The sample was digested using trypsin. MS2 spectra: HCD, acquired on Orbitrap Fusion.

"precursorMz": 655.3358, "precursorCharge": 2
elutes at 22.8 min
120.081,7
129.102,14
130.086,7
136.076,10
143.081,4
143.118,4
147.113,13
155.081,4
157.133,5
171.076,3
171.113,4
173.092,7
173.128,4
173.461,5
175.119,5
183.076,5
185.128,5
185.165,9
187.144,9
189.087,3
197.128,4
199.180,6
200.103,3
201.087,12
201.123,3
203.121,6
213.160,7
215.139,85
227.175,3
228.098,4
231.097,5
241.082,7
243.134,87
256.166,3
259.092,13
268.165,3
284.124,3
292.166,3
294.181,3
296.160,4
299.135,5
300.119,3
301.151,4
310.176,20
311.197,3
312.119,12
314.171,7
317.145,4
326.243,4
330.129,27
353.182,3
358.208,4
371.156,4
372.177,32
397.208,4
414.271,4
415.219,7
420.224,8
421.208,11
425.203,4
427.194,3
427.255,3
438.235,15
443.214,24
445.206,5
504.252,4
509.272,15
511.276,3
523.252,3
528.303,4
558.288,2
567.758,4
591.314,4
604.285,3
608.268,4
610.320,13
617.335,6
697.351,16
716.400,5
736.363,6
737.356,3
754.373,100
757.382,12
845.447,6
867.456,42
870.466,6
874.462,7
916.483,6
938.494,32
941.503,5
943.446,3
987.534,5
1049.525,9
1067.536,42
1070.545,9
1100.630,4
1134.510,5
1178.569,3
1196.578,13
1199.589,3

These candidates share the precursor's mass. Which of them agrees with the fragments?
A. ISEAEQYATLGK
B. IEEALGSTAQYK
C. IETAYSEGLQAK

B, which is IEEALGSTAQYK. Tally of matched b and y ions: 3 for A, 14 for B and 5 for C.

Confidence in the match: 0.99
Labelled peaks:
129.10  y1-H2O+
130.09  y1-NH3+
136.08  immonium Y
143.12  LG-CO internal
147.11  y1+
155.08  TA-H2O internal
157.13  AL-CO internal
171.08  ST-H2O internal
171.11  LG internal
173.09  TA internal
183.08  EA-H2O internal
185.13  AL internal
189.09  ST internal
200.10  AQ internal
201.09  EA internal
215.14  a2+
231.10  EE-CO internal
241.08  EE-H2O internal
243.13  b2+
259.09  EE internal
292.17  y2-H2O+
296.16  EAL-H2O internal
301.15  TAQ internal
310.18  y2+
312.12  EEA-H2O internal
314.17  EAL internal
317.15  GSTA internal
330.13  EEA internal
372.18  b3+
415.22  a4+
420.22  y3-H2O+
421.21  y3-NH3+
425.20  b4-H2O+
438.24  y3+
443.21  b4+
509.27  y4+
610.32  y5+
697.35  y6+
736.36  y7-H2O+
754.37  y7+
867.46  y8+
938.49  y9+
1049.53  y10-H2O+
1067.54  y10+
1178.57  y11-H2O+
1196.58  y11+